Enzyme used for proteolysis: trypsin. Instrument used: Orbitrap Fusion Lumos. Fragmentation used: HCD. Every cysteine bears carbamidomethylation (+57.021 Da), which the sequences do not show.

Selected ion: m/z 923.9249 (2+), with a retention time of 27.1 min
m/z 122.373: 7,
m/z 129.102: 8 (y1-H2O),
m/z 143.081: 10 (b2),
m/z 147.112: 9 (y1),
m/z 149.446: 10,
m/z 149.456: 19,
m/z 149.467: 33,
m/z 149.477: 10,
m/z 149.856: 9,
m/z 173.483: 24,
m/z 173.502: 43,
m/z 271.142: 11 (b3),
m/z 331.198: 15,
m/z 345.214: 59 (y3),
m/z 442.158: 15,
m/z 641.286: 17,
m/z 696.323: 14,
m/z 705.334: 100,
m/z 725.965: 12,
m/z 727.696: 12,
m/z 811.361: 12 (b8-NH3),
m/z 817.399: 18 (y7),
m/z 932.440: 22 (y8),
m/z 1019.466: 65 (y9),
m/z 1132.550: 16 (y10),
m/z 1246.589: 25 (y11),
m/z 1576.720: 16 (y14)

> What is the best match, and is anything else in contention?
{"AAQSNENLSDSQQEPTK": "confident"}

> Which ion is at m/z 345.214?
m/z 345.214 corresponds to y3, i.e. the last 3 residues (PTK), charge 1+.

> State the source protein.
YLP motif-containing protein 1 (Ylpm1, D3YWX2), residues 894 to 910.

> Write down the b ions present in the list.
b2 and b3.

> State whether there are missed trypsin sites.
None were missed.